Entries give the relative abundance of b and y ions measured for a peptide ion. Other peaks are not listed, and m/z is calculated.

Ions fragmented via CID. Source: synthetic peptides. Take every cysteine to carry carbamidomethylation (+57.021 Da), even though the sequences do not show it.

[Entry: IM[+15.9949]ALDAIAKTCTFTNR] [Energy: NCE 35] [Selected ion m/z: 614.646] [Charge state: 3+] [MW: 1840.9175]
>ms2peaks
261.127 / 50 <b2>
332.164 / 40 <b3>
390.210 / 10 <y3>
445.248 / 20 <b4>
514.253 / 30 <y8^2+>
522.792 / 20 <b10^2+>
537.278 / 20 <y4>
549.772 / 60 <y9^2+>
560.275 / 30 <b5>
602.807 / 60 <b11^2+>
606.314 / 50 <y10^2+>
631.312 / 20 <b6>
638.326 / 30 <y5>
641.832 / 100 <y11^2+>
699.346 / 130 <y12^2+>
726.865 / 10 <b13^2+>
744.396 / 20 <b7>
755.888 / 100 <y13^2+>
791.406 / 999 <y14^2+>
798.356 / 30 <y6>
815.433 / 180 <b8>
834.410 / 30 <b15^2+>
864.924 / 90 <y15^2+>
899.404 / 40 <y7>
1098.536 / 10 <y9>
//

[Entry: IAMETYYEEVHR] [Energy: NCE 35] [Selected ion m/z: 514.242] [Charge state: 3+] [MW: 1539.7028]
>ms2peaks
156.593 / 10 <y2^2+>
185.128 / 40 <b2>
498.233 / 10 <y7^2+>
548.757 / 30 <y8^2+>
613.278 / 90 <y9^2+>
669.331 / 30 <y5>
678.798 / 999 <y10^2+>
714.317 / 360 <y11^2+>
//

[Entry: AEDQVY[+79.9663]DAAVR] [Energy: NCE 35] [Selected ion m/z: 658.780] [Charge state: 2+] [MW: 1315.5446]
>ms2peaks
201.087 / 40 <b2>
274.187 / 80 <y2>
316.114 / 70 <b3>
345.224 / 120 <y3>
416.262 / 130 <y4>
437.197 / 30 <y7^2+>
444.173 / 110 <b4>
501.226 / 120 <y8^2+>
531.289 / 210 <y5>
543.241 / 280 <b5>
558.740 / 569 <y9^2+>
623.261 / 70 <y10^2+>
774.318 / 999 <y6>
786.271 / 80 <b6>
873.387 / 460 <y7>
901.298 / 80 <b7>
972.335 / 70 <b8>
1001.445 / 30 <y8>
1043.372 / 110 <b9>
1116.472 / 130 <y9>
1142.440 / 140 <b10>
//

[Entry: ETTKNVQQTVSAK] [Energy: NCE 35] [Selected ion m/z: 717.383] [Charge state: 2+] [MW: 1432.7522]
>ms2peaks
218.150 / 30 <y2>
305.182 / 480 <y3>
404.250 / 150 <y4>
505.298 / 340 <y5>
551.814 / 290 <y10^2+>
565.296 / 10 <b10^2+>
574.283 / 70 <b5>
602.338 / 789 <y11^2+>
608.812 / 20 <b11^2+>
633.357 / 440 <y6>
644.331 / 30 <b12^2+>
652.862 / 110 <y12^2+>
673.352 / 170 <b6>
761.415 / 999 <y7>
801.410 / 70 <b7>
860.484 / 739 <y8>
929.469 / 50 <b8>
1030.516 / 40 <b9>
1102.621 / 80 <y10>
1129.585 / 190 <b10>
1203.669 / 30 <y11>
1216.617 / 40 <b11>
1287.654 / 70 <b12>
//

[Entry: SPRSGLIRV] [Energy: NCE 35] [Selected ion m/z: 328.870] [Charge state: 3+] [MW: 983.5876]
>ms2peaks
118.086 / 30 <y1>
171.100 / 30 <b3^2+>
185.092 / 30 <b2>
194.139 / 80 <y3^2+>
214.616 / 10 <b4^2+>
243.127 / 80 <b5^2+>
250.681 / 110 <y4^2+>
274.187 / 160 <y2>
279.192 / 80 <y5^2+>
299.669 / 999 <b6^2+>
322.708 / 270 <y6^2+>
341.193 / 10 <b3>
356.211 / 20 <b7^2+>
387.271 / 879 <y3>
400.759 / 230 <y7^2+>
428.225 / 20 <b4>
434.262 / 100 <b8^2+>
449.285 / 989 <y8^2+>
485.247 / 120 <b5>
500.355 / 70 <y4>
557.377 / 20 <y5>
598.331 / 80 <b6>
//

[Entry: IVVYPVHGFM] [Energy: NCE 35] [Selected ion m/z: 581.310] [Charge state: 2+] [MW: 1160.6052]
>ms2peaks
213.160 / 360 <b2>
295.641 / 20 <y5^2+>
312.228 / 170 <b3>
344.168 / 20 <y6^2+>
425.699 / 20 <y7^2+>
475.234 / 40 <y8^2+>
475.292 / 330 <b4>
491.207 / 90 <y4>
506.784 / 60 <b9^2+>
524.768 / 70 <y9^2+>
572.344 / 220 <b5>
671.413 / 20 <b6>
687.328 / 420 <y6>
808.472 / 10 <b7>
850.392 / 450 <y7>
949.460 / 999 <y8>
1012.561 / 80 <b9>
1048.528 / 30 <y9>
//

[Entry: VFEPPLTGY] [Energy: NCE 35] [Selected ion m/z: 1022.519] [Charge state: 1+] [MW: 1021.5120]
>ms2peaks
550.287 / 40 <y5>
647.340 / 999 <y6>
683.376 / 90 <b6>
776.383 / 50 <y7>
784.424 / 380 <b7>
841.445 / 100 <b8>
//

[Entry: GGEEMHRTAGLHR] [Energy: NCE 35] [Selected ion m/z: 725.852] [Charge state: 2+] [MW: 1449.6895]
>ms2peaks
244.093 / 10 <b3>
312.178 / 80 <y2>
327.688 / 10 <y6^2+>
373.135 / 40 <b4>
399.172 / 20 <b7^2+>
425.262 / 60 <y3>
449.695 / 10 <b8^2+>
474.268 / 80 <y8^2+>
482.283 / 80 <y4>
504.176 / 50 <b5>
513.725 / 40 <b10^2+>
539.788 / 739 <y9^2+>
553.320 / 160 <y5>
570.267 / 40 <b11^2+>
604.309 / 779 <y10^2+>
638.796 / 190 <b12^2+>
641.235 / 140 <b6>
654.368 / 509 <y6>
668.831 / 80 <y11^2+>
697.341 / 80 <y12^2+>
797.336 / 160 <b7>
810.469 / 50 <y7>
898.384 / 50 <b8>
969.421 / 90 <b9>
1026.442 / 60 <b10>
1078.569 / 10 <y9>
1139.526 / 310 <b11>
1276.585 / 999 <b12>
//

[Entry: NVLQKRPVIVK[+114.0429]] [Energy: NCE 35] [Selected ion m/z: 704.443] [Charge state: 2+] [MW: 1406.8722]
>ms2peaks
214.119 / 90 <b2>
261.156 / 659 <y1>
327.203 / 210 <b3>
360.224 / 679 <y2>
370.232 / 20 <b6^2+>
413.269 / 10 <y6^2+>
455.261 / 70 <b4>
468.293 / 70 <b8^2+>
473.308 / 200 <y3>
477.316 / 10 <y7^2+>
524.835 / 30 <b9^2+>
541.346 / 80 <y8^2+>
572.377 / 30 <y4>
574.369 / 280 <b10^2+>
583.356 / 90 <b5>
597.888 / 999 <y9^2+>
647.422 / 659 <y10^2+>
669.429 / 500 <y5>
739.457 / 559 <b6>
825.531 / 629 <y6>
836.510 / 40 <b7>
935.578 / 410 <b8>
953.625 / 509 <y7>
1048.663 / 829 <b9>
1081.684 / 430 <y8>
1147.731 / 899 <b10>
1194.768 / 240 <y9>
//